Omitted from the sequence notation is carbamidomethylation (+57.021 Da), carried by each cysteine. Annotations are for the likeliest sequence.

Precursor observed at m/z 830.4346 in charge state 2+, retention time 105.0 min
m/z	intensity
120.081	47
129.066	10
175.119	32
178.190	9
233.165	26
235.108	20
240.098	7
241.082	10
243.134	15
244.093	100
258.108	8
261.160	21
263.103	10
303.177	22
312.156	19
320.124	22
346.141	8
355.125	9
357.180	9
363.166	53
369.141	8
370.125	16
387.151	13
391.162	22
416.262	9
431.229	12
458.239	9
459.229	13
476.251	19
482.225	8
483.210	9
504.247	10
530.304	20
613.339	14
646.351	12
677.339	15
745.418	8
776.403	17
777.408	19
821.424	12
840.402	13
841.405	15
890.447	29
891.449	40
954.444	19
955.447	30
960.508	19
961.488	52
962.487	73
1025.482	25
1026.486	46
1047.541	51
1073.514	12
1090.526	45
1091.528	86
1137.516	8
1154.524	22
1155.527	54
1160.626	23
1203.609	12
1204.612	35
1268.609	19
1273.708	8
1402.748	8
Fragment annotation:
- y1 +R, 175.12
- y5, 646.35
- y6 +V, 745.42
- y8 +SQ, 960.51
- y9 +S, 1047.54
- y10 +L, 1160.63
- y11 +L, 1273.71
- y12 +E, 1402.75
- b2 +QE, 258.11
- b3 +E, 387.15
- b2-H2O, 240.10
- b2-NH3, 241.08
- b3-H2O, 369.14
- b3-NH3, 370.13
- b4-H2O, 482.23
- b4-NH3, 483.21
- precursor-H2O^2, 821.42
Peptide matches:
* QEELLSSQVTQELR, probability 0.99
Mods: none | Bonds covered: 8 of 13 | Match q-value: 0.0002 | Neutral mass: 1658.855 Da | Cleavage: one end was not made by the enzyme | Order taken from the database: Q1-E2, S7-Q8, T10-L13

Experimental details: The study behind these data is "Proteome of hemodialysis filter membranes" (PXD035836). Sample from Homo sapiens. Experimental condition: material: hemodialysis membrane eluate; clinical group: end stage renal disease; treatment: hemodialysis; extract: chaotropic buffer elution; method: Orbitrap Fusion Lumos. The digesting enzyme was trypsin. The fragments were produced by HCD.